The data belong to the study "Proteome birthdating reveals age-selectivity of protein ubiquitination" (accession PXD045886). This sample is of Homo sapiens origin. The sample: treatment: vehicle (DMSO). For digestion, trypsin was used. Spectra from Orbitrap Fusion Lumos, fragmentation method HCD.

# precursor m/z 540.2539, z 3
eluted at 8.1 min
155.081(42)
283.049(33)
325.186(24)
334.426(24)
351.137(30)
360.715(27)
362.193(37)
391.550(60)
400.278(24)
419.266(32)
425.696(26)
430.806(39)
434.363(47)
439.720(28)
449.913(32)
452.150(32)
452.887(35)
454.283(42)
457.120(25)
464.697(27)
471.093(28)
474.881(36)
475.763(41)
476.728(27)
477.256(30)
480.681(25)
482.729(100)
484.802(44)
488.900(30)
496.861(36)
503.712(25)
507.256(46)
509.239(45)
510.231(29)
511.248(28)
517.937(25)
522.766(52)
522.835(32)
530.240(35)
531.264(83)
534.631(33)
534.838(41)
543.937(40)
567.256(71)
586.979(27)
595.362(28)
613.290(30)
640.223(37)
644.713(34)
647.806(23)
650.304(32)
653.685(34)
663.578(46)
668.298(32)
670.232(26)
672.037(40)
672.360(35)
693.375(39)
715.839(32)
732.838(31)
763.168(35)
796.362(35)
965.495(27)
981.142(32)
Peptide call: GPEEK(gg)PAQESNYR
Reliability: good
PTMs: a diglycine remnant of ubiquitin on K5 | Calculated mass: 1617.7383 Da | Precursor mass error: +1.0 ppm | Intensity explained: 10% | Bonds covered: 4 of 12 | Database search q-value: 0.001 | Source protein: Sodium-dependent phosphate transporter 2 (SLC20A2, Q08357) | Residues: 366-378 | Organism: Homo sapiens | Precursor neutral mass: 1617.740 Da | Residues whose order the peaks leave open: G1-P2, E3-K5, P6-A7, E9-R13
Ions assigned:
668.298	y5
796.362	y6
482.729	y8++
732.838	y11++
155.081	b2